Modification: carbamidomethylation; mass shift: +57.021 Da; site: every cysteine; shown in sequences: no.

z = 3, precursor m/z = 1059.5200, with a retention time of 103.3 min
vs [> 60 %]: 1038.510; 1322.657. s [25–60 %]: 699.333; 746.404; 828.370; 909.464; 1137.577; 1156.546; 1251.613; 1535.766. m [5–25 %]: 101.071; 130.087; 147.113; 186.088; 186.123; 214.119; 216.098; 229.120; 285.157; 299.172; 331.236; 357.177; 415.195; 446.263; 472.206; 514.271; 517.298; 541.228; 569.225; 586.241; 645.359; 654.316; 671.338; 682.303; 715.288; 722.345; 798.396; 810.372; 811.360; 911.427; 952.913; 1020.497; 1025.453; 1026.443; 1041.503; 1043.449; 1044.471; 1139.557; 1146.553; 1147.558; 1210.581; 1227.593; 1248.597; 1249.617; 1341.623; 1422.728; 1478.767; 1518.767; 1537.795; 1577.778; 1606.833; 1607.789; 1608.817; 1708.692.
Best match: IDQDNLETNLANTQAGGVANVEYTQADAIK
ID confidence: 99%
Runners-up: nothing close
Modified residues: none
Precursor error: +3.5 ppm
Bonds covered: 24 of 29
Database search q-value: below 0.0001
Order not fixed by the main ion series: I1-D2, T8-N9, T13-Q14, G17-V18, A28-I29
Peak identities: y_1 = 147.113, y_3 = 331.236, y_4 = 446.263, y_5 = 517.298, y_6 = 645.359, y_7 = 746.404, y_8 = 909.464, y_9 = 1038.510, y_10 = 1137.577, y_11 = 1251.613, y_12 = 1322.657, y_14 = 1478.767, y_15 = 1535.766, y_16 = 1606.833, b_2 = 229.120, b_3 = 357.177, b_4 = 472.206, b_5 = 586.241, b_6 = 699.333, b_7 = 828.370, b_9 = 1043.449, b_10 = 1156.546, b_11 = 1227.593, b_12 = 1341.623, y_1-NH3 = 130.087, y_9-H2O = 1020.497, y_15-NH3 = 1518.767, b_5-NH3 = 569.225, b_6-NH3 = 682.303, b_7-H2O = 810.372, b_7-NH3 = 811.360, b_8-H2O = 911.427, b_9-H2O = 1025.453, b_9-NH3 = 1026.443, b_11-NH3 = 1210.581, a_6 = 671.338, AN internal = 186.088, NV-CO internal = 186.123, NV internal = 214.119, TN internal = 216.098, VAN internal = 285.157, NLA internal = 299.172, ANTQ internal = 415.195, Imm-Q = 101.071

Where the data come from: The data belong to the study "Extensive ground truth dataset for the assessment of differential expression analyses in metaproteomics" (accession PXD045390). Peptides were produced with trypsin as the protease. The fragmentation method was HCD, and the measurements were made on Orbitrap Exploris 480.